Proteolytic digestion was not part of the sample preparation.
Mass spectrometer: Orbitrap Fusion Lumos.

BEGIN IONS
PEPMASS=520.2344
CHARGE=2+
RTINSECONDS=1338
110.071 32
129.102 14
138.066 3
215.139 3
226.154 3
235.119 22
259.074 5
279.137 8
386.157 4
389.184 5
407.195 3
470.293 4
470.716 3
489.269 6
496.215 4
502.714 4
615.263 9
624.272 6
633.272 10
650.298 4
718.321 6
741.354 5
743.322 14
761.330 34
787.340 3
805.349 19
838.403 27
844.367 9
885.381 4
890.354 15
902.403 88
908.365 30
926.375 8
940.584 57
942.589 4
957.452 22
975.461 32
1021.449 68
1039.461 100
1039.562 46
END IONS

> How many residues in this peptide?
9 residues.

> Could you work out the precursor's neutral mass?
1038.454 Da, from (m/z − 1.00728) × 2.

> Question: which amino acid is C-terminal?
Leucine or isoleucine, written L/I.

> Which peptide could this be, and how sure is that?
HPSSSHQM[Oxidation]L
ID confidence: firm, 99%

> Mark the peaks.
parent at 1039.461, y8 at 902.403, b7 at 761.330, immonium H at 110.071, b8 at 908.365, y8-CH4SO at 838.403, b2 at 235.119, y7 at 805.349, b8-H2O at 890.354, b7-H2O at 743.322, b6 at 633.272, b8-CH4SO at 844.367, b6-H2O at 615.263, y2 at 279.137, int(PSSSHQ) at 624.272, y6 at 718.321, y7-CH4SO at 741.354, y3-H2O at 389.184, b5 at 496.215, y8-NH3 at 885.381, y3 at 407.195, y2-CH4SO at 215.139, y7-H2O at 787.340

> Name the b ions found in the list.
b2, b5, b6, b7 and b8.

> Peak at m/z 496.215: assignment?
m/z 496.215 is labelled b5, which refers to the first 5 residues (HPSSS), charge 1+.